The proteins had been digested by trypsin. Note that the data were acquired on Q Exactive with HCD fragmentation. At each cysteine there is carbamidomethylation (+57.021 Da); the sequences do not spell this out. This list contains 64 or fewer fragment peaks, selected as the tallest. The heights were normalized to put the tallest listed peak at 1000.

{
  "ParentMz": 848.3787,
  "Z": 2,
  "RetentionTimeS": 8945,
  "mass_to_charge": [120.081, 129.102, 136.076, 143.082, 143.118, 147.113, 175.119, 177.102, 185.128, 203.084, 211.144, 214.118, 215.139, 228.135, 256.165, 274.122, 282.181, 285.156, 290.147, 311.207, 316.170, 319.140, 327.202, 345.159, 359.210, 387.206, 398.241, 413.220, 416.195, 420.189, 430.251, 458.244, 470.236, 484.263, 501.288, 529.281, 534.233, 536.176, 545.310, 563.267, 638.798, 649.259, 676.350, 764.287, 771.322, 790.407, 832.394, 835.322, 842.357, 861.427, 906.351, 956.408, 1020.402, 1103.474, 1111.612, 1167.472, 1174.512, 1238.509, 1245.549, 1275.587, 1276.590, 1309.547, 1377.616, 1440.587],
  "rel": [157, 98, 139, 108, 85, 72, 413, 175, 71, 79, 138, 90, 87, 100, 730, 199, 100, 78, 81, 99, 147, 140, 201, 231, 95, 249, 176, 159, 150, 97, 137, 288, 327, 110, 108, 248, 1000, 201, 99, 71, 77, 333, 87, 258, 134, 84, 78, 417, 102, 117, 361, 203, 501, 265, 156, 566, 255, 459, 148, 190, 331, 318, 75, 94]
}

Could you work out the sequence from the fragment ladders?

With a charge of 2+, the precursor at m/z 848.3787 amounts to 1694.743 Da as a neutral molecule.

Stepping through the y ions from the C-terminus, beginning from water plus a proton (19.018):
y1 175.119: +156.101 = R
y2 290.147: +115.028 = D
y4 534.233: +244.086 = a gap, perhaps D + E, or M(+15.99) + P
y5 649.259: +115.026 = D
y6 764.287: +115.028 = D
y7 835.322: +71.035 = A
y9 1020.402: +185.080 = a gap, perhaps A + N, or G + Q
y10 1167.472: +147.070 = F
y11 1238.509: +71.037 = A
y12 1309.547: +71.038 = A
y13 1440.587: +131.040 = M
From the end of the y ladder to the whole peptide (MH+): 255.16 = a gap, perhaps R + V

b-ion ladder, read starting at the N-terminus, from a single proton (1.007):
b2 143.082: +142.075 = perhaps A + A
b3 256.165: +113.083 = L/I
b4 387.206: +131.041 = M
b5 458.244: +71.038 = A
b6 529.281: +71.037 = A
b7 676.350: +147.069 = F
b9 861.427: +185.077 = a gap, perhaps A + N, or G + Q

Result: [142.075 Da]LMAAF[185.077 Da]ADD[244.086 Da]DR, incomplete where a mass is shown. L = Leu or Ile.

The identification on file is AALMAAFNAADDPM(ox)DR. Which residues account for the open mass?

142.075 = AA (calculated 142.074)
185.077 = NA (calculated 185.080)
244.086 = PM(ox) (calculated 244.088)
Calculated mass 1694.739 Da; observed 1694.743 Da.

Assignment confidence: 0.99
Assigned peaks: y4 (534.233); b3 (256.165); y10 (1167.472); y9 (1020.402); y11 (1238.509); y7 (835.322); y1 (175.119); y5 (649.259); y4-CH4SO (470.236); y12 (1309.547); b5 (458.244); y10-CH4SO (1103.474); y6 (764.287); y11-CH4SO (1174.512); b4 (387.206); b6 (529.281); y9-CH4SO (956.408); int MAA (274.122); F immonium (120.081); y12-CH4SO (1245.549); int ALM (316.170); a5 (430.251); y7-CH4SO (771.322); b9 (861.427); b2 (143.082); a6 (501.288); a4 (359.210); y13 (1440.587); b7 (676.350); y2 (290.147); int MA (203.084); int AL (185.128)